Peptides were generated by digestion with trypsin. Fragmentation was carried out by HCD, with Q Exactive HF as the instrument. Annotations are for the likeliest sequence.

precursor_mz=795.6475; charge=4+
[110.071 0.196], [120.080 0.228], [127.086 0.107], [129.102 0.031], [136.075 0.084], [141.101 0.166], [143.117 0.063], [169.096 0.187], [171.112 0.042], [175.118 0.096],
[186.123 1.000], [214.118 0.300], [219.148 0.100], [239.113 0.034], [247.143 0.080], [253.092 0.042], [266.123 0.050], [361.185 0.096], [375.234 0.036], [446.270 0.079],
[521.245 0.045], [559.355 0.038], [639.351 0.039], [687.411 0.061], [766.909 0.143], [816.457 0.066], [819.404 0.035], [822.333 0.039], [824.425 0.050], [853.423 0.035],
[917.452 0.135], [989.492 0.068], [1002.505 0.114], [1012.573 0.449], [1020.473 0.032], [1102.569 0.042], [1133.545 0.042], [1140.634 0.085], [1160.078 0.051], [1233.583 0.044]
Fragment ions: 175.118 = y1, 375.234 = y3, 446.270 = y4, 559.355 = y5, 687.411 = y6, 816.457 = y7, 1012.573 = y9, 1140.634 = y10, 639.351 = y11^2, 766.909 = y14^2, 824.425 = y15^2, 917.452 = y17^2, 1002.505 = y19^2, 1102.569 = y21^2, 1160.078 = y22^2, 819.404 = y23^3, 989.492 = y27^3, 214.118 = b2, 361.185 = b3, 1233.583 = b11, 1020.473 = b19^2, 186.123 = a2, 143.117 = internal IG-28, 171.112 = internal IG, 219.148 = internal VF-28, 239.113 = internal TH, 247.143 = internal VF, 253.092 = internal HD, 266.123 = internal HQ, 110.071 = imm H, 120.080 = imm F, 136.075 = imm Y
Possible peptides:
#1 NVFVYTHDSIGLGEDGPTHQPVEQLASLR [0.99]
Modifications: none
Elemental formula: C140H215N39O46
Calculated mass: 3178.5683 Da
Matched intensity: 86%
Bonds covered: 19 of 28
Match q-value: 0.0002